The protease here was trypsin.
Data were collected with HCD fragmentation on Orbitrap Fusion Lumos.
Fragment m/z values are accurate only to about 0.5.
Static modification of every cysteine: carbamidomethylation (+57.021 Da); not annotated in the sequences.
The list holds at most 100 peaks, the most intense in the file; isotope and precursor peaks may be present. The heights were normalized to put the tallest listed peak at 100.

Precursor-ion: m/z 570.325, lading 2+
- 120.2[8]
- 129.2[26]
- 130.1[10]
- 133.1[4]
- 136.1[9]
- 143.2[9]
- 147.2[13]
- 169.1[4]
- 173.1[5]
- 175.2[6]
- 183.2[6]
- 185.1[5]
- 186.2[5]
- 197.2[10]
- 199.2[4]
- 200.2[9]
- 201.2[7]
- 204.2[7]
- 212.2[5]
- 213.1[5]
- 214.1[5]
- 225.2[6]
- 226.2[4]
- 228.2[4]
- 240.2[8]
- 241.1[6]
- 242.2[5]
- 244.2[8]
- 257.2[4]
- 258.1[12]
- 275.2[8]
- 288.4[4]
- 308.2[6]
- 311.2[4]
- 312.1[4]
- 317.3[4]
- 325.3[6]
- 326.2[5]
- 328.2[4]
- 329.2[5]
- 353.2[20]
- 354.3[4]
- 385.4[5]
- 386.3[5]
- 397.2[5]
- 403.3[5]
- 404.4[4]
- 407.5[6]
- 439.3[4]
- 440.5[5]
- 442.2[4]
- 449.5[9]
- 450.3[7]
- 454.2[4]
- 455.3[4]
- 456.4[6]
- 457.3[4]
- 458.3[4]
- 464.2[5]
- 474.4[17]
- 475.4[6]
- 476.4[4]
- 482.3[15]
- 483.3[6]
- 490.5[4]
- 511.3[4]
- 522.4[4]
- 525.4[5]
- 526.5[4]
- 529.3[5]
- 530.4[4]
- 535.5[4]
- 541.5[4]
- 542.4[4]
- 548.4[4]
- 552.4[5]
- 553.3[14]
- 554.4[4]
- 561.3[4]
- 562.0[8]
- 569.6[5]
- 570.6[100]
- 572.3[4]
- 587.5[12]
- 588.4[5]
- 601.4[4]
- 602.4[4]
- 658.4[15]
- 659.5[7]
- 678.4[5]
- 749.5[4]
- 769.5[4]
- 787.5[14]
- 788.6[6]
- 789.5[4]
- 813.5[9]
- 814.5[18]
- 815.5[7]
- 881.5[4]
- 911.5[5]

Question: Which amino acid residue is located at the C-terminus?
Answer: The residue is lysine (K).

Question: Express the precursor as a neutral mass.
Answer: The value is 1138.635 Da, the product of (m/z − 1.00728) and 2.

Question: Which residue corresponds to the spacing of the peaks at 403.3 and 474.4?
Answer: The interval measures 71.1 and matches alanine (A), residue mass 71.0.

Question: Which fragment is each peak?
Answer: [(147.2, "y1"), (275.2, "y2"), (403.3, "y3"), (474.4, "y4"), (587.5, "y5"), (658.4, "y6"), (787.5, "y7"), (225.2, "b2"), (353.2, "b3"), (482.3, "b4"), (553.3, "b5"), (129.2, "y1-H2O"), (257.2, "y2-H2O"), (456.4, "y4-H2O"), (769.5, "y7-H2O"), (464.2, "b4-H2O"), (197.2, "a2"), (325.3, "a3"), (354.3, "b3 iso1"), (475.4, "y4 iso1"), (483.3, "b4 iso1"), (554.4, "b5 iso1"), (588.4, "y5 iso1"), (659.5, "y6 iso1"), (788.6, "y7 iso1")]

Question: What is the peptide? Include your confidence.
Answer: [Gln->pyro-Glu]-QLQEAIAQKK
Conf.: 99%
Runners-up: none found

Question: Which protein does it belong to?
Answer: Uncharacterized protein (A0A913XCH2), residues 1459 to 1468; the same sequence is also encoded elsewhere (other genes: 1).

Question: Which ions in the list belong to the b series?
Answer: b2, b3, b4 and b5.

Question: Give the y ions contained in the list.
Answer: y1, y2, y3, y4, y5, y6 and y7.

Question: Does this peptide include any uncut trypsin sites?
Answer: The peptide has 1, after K9.